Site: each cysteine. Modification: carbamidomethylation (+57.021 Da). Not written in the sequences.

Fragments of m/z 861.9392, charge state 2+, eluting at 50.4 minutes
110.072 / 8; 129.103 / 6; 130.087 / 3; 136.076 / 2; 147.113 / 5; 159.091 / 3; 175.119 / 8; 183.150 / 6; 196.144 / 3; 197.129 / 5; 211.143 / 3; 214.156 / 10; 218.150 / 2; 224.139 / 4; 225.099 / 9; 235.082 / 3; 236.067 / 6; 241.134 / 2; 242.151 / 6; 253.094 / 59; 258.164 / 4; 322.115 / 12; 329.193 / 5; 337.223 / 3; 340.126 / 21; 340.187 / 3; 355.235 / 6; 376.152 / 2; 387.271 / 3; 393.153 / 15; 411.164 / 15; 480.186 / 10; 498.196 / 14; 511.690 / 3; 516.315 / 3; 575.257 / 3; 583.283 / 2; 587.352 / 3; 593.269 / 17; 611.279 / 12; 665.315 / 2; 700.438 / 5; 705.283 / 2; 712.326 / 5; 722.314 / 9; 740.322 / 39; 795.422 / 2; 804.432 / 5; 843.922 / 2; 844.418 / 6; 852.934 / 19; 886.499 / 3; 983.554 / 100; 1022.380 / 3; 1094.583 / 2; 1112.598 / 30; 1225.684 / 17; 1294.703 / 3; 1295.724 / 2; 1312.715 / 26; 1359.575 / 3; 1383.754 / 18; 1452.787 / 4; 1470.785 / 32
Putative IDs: {"DHSASLEPGELAELVR": "99%"}
Mods: none; Chemical formula: C73H119N21O27; Calculated mass: 1721.8584 Da; Precursor error: +3.1 ppm; Share of listed intensity explained: 82%; Backbone bonds with an ion: 13 of 15; From protein: N-acetylneuraminate-9-phosphate synthase (NANS, Q9NR45); Organism: Homo sapiens; Precursor neutral mass: 1721.864 Da
Identified fragments:
110.072  immonium H
175.119  y1
225.099  a2
235.082  b2-18
253.094  b2
322.115  b3-18
340.126  b3
340.187  internal-LEP
387.271  y3
393.153  b4-18
411.164  b4
480.186  b5-18
498.196  b5
516.315  y4
583.283  a6
587.352  y5
593.269  b6-18
611.279  b6
700.438  y6
712.326  a7
722.314  b7-18
740.322  b7
795.422  y15-18^2
804.432  y15^2
852.934  prec-18^2
886.499  y8
983.554  y9
1094.583  y10-18
1112.598  y10
1225.684  y11
1294.703  y12-18
1312.715  y12
1383.754  y13
1470.785  y14

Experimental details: The analysed material came from Homo sapiens. For these spectra the fragmentation method was HCD.